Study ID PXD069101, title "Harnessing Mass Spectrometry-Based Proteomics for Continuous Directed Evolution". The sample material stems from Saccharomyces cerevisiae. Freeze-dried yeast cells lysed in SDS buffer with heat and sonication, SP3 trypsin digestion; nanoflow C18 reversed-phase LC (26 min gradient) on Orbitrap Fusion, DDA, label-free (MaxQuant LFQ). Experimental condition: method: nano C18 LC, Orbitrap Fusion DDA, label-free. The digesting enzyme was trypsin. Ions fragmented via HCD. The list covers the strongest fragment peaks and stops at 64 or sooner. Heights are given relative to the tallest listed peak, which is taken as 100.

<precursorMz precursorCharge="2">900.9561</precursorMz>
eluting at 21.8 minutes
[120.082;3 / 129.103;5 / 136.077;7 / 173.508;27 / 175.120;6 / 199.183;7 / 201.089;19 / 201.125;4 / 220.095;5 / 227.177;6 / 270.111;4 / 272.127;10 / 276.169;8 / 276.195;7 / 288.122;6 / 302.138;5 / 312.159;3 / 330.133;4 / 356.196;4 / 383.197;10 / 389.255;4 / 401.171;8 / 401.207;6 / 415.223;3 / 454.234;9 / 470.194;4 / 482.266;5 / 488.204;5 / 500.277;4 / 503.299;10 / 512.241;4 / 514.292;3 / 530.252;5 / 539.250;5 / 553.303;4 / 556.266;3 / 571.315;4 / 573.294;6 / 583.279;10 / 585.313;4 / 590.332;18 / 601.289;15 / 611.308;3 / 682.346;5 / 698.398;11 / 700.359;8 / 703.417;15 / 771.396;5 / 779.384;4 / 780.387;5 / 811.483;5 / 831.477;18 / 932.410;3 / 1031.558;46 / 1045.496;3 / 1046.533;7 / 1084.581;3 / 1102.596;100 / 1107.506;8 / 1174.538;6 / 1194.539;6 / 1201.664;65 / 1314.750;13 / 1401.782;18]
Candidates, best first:
1) IITEAVEIEKEYYSN (0.55)
Fragment matches:
136.077  imm. Y
199.183  a2
220.095  y2
227.177  b2
932.410  y7
1045.496  y8
1174.538  y9